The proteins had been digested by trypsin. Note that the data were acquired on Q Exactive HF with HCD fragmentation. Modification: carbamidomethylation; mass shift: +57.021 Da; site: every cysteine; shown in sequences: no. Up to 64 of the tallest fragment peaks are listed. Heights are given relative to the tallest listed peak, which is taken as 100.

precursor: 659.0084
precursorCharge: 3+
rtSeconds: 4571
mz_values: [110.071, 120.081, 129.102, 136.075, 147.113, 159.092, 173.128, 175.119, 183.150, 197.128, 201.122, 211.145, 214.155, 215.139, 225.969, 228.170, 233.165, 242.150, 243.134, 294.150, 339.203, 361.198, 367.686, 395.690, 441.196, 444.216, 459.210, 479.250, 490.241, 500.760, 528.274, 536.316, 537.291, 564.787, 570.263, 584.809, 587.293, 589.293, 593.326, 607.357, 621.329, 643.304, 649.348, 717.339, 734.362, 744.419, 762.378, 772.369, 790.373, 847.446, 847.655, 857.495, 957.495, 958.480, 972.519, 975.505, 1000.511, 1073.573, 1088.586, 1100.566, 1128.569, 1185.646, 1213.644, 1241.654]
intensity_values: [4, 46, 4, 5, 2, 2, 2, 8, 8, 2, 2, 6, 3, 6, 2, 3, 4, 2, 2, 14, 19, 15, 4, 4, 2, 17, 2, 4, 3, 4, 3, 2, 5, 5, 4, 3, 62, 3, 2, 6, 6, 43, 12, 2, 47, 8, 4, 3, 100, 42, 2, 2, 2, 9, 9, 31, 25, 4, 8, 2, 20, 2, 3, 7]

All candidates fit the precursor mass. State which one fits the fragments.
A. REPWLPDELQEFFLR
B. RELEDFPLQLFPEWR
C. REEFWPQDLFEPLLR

Candidate B.

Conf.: almost certain
Identified fragments:
mz,ion
790.373,b6
587.293,y4
734.362,y5
120.081,immonium F
643.304,b5
847.446,y6
975.505,y7
1000.511,b8
1128.569,b9
339.203,internal PLQ
444.216,b7^2+
361.198,y2
294.150,y4^2+
958.480,y7-NH3
972.519,a8
1088.586,y8
183.150,internal PL-CO
175.119,y1
1241.654,b10
621.329,b10^2+
215.139,internal EL-CO
211.145,internal PL
564.787,b9^2+
367.686,y5^2+
570.263,y4-NH3
500.760,b8^2+
479.250,y7-H2O^2+
762.378,a6
395.690,b6^2+
214.155,internal LQ-CO
584.809,y9-NH3^2+
490.241,y3
772.369,b6-H2O
528.274,b4
243.134,internal EL
242.150,internal LQ
957.495,y7-H2O
159.092,immonium W
1185.646,y9
717.339,y5-NH3
1100.566,a9
593.326,y9^2+